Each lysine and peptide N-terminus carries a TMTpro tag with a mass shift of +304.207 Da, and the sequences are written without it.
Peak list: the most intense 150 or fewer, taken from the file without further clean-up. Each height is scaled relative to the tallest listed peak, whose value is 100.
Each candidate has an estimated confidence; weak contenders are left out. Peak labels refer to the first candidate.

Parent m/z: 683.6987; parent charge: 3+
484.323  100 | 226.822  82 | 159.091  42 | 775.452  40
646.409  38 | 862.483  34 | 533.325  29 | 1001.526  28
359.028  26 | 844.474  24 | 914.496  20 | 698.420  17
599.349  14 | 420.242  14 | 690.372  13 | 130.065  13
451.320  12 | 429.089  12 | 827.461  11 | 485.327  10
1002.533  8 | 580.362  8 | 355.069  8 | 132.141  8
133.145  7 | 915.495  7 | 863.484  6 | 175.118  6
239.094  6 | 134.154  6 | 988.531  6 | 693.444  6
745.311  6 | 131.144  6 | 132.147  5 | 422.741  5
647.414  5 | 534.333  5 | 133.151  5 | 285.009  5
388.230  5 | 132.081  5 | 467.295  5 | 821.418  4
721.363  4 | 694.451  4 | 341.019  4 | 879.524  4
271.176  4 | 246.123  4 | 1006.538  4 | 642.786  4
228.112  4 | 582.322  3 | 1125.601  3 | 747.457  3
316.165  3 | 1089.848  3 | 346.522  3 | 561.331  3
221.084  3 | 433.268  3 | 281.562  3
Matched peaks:
- 131.144: reporter
- 132.141: reporter
- 132.147: reporter
- 133.145: reporter
- 133.151: reporter
- 134.154: reporter
- 159.091: W immonium
- 175.118: y(1)
- 271.176: y(2)-NH3
- 420.242: b(1)
- 467.295: y(4)-NH3
- 484.323: y(4)
- 485.327: y(4) M+1
- 533.325: b(2)
- 534.333: b(2) M+1
- 582.322: y(5)-NH3
- 599.349: y(5)
- 646.409: b(3)
- 647.414: b(3) M+1
- 698.420: y(6)
- 747.457: a(4)
- 775.452: b(4)
- 827.461: y(7)
- 844.474: b(5)-H2O
- 862.483: b(5)
- 863.484: b(5) M+1
- 914.496: y(8)
- 915.495: y(8) M+1
- 1001.526: y(9)
- 1002.533: y(9) M+1
Putative peptide: DLLESWSSEVDPVLR
Conf.: very strong
Theoretical neutral mass: 2048.0751 Da
Matched intensity: 65%
Backbone bonds with an ion: 12 of 14
Protein: Amine oxidase, flavin-containing (Bd2540, Q6MK71)
Residues: 202-216

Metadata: Species of origin: Bdellovibrio bacteriovorus HD100. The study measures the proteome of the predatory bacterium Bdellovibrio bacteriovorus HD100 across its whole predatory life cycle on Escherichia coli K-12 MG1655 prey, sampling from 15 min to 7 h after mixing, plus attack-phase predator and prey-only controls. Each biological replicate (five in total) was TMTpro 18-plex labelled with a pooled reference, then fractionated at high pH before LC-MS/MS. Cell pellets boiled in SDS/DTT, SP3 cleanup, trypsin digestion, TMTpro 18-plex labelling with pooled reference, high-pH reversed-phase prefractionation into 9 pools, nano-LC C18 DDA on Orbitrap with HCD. Experimental condition: strain: HD100 and K-12 MG1655; material: cell pellet; genotype: wild type; medium: Ca/HEPES buffer. The protease here was trypsin. What were the spectra measured on? Orbitrap Fusion Lumos.